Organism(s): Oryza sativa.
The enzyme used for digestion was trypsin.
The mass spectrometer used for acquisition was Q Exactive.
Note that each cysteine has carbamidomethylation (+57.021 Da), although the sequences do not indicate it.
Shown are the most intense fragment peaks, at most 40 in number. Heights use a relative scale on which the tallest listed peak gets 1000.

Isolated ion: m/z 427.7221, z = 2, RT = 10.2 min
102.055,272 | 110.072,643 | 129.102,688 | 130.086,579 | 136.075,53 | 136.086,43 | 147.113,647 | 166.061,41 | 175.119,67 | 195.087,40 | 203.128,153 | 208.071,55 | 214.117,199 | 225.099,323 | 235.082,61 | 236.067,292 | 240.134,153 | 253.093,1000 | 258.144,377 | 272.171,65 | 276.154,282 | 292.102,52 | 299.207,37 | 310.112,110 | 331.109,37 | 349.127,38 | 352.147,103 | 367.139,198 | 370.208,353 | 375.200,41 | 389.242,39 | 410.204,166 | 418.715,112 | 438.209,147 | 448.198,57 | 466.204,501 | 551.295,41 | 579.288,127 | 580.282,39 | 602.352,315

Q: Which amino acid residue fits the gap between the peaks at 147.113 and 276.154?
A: gap=129.041; residue=glutamate (E); residue mass=129.043

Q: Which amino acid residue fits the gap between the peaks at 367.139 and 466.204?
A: Gap of 99.065 observed, consistent with residue mass 99.068 for valine (V).

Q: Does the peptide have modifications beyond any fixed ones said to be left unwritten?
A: No, none to report.

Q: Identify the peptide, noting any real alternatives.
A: DHGGVIEK [almost certain]

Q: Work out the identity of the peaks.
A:
147.113: y1
276.154: y2
389.242: y3
602.352: y6
370.208: y7++
253.093: b2
310.112: b3
367.139: b4
466.204: b5
579.288: b6
129.102: y1-H2O
130.086: y1-NH3
258.144: y2-H2O
235.082: b2-H2O
292.102: b3-H2O
349.127: b4-H2O
448.198: b5-H2O
225.099: a2
438.209: a5
551.295: a6
418.715: prec-H2O++
195.087: int. HG
214.117: int. GGV
102.055: imm E
110.072: imm H

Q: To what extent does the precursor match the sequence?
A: Expected m/z 427.7220; deviation +0.3 ppm.

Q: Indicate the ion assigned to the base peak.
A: The peak at m/z 253.093 comes from b2, that is, the first 2 residues (DH), charge 1+.